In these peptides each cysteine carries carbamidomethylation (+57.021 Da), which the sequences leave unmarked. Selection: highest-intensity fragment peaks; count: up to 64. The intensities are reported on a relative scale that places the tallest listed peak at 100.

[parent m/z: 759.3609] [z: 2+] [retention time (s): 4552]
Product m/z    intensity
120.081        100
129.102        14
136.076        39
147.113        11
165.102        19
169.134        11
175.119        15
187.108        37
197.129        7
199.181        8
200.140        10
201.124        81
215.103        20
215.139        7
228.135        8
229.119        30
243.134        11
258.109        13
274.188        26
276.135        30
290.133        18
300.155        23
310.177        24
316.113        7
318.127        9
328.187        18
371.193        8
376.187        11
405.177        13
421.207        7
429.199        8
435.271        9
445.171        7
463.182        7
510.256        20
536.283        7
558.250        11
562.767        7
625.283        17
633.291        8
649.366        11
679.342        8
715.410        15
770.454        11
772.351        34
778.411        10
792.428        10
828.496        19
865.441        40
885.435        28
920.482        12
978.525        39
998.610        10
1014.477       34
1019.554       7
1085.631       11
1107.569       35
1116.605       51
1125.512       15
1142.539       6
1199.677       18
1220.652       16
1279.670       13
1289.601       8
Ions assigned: 120.081 is imm F, 129.102 is y1-H2O, 136.076 is imm Y, 147.113 is y1, 201.124 is a2, 215.139 is EI-CO internal, 229.119 is b2, 243.134 is EI internal, 258.109 is QE internal, 276.135 is FQ internal, 310.177 is y2, 316.113 is DAE internal, 371.193 is QEI internal, 376.187 is b3, 405.177 is FQE internal, 421.207 is y3-H2O, 463.182 is FDAE internal, 510.256 is y4, 562.767 is y9-H2O²⁺, 625.283 is y5, 633.291 is b5, 772.351 is y6, 885.435 is y7, 1014.477 is y8, 1125.512 is y9-NH3, 1142.539 is y9, 1289.601 is y10
What it could be:
1. DIFQEIFDAEYK 99%
PTMs: none | Monoisotopic mass: 1516.7086 Da | Error: -0.9 ppm | Intensity explained: 50% | Organism: Dehalobacter restrictus | Precursor neutral mass: 1516.707 Da | Order not fixed by the main ion series: D1-I2, A9-E10
Probable second peptide in the scan: DVIISGGENIYPVQIEDFLR/3 at m/z 759.73, with 175.119 is y1, 215.103 is b2, 328.187 is b3, 435.271 is y3, 679.342 is y5, 792.428 is y6, 920.482 is y7, 1019.554 is y8, 1116.605 is y9, 1279.670 is y10

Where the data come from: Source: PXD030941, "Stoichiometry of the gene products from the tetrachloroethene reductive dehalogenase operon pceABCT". Sample from Dehalobacter restrictus. The digesting enzyme was trypsin. Instrument: Orbitrap Exploris 480, HCD.